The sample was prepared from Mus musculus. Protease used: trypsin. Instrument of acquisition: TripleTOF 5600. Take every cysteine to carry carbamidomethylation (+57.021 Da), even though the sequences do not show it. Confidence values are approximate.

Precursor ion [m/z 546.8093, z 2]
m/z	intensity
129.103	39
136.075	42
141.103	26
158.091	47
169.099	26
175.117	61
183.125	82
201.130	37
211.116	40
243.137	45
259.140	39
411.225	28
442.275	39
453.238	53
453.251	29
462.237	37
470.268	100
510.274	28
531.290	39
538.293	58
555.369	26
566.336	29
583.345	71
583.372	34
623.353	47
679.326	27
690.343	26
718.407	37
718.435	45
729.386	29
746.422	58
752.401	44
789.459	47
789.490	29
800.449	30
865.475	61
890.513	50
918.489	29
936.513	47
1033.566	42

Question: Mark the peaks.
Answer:
y1 +R 175.12
y4 +YAT 510.27
y5 +I 623.35
y6 +E 752.40
y7 +L 865.48
y8 +A 936.51
b4 470.27
b5 +I 583.35
b6 +Y 746.42
b8 +AT 918.49
y1-NH3 158.09
y2-NH3 259.14
b2-NH3 211.12
b4-NH3 453.25
b5-NH3 566.34
b6-NH3 729.39
a4 442.28
a8 890.51
precursor-NH3^2 538.29
imm Y 136.08

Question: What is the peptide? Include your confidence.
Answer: RALEIYATR
Probability correct: 99%